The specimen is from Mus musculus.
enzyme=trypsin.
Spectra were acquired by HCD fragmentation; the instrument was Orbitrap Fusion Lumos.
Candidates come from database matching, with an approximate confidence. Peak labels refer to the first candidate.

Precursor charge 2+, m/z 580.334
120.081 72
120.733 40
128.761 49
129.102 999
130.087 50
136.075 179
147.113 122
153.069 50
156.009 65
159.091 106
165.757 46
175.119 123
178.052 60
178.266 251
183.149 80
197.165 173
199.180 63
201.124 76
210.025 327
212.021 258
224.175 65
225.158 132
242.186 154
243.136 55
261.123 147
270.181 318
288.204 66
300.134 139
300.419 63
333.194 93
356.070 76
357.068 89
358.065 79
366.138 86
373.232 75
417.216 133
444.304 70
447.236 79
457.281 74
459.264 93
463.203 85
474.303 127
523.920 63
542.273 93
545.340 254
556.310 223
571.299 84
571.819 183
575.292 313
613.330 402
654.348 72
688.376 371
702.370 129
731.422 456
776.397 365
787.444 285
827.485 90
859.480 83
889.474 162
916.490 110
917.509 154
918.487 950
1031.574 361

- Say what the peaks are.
  147.11 y1 +K, 333.19 y2 +W, 447.24 y3 +N, 575.29 y5 +GA, 688.38 y6 +L, 787.44 y7 +V, 918.49 y8 +M, 1031.57 y9 +I, 242.19 b2 +KI, 373.23 b3 +M, 827.49 b8, 129.10 y1-18, 130.09 y1-17, 224.18 b2-18, 225.16 b2-17, 571.82 precursor-17^2+, 270.18 int(VLG), 457.28 int(IMVL), 159.09 imm. W

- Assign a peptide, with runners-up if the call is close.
  KIMVLGANWK (near certain)

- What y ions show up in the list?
  y1, y2, y3, y5, y6, y7, y8 and y9.

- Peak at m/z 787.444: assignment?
  Peak m/z 787.444 -> y7: the last 7 residues (VLGANWK), charge 1+.

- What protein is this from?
  SEC14-like protein 2 (Sec14l2, Q99J08), residues 216 to 225.

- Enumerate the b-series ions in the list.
  b2, b3 and b8.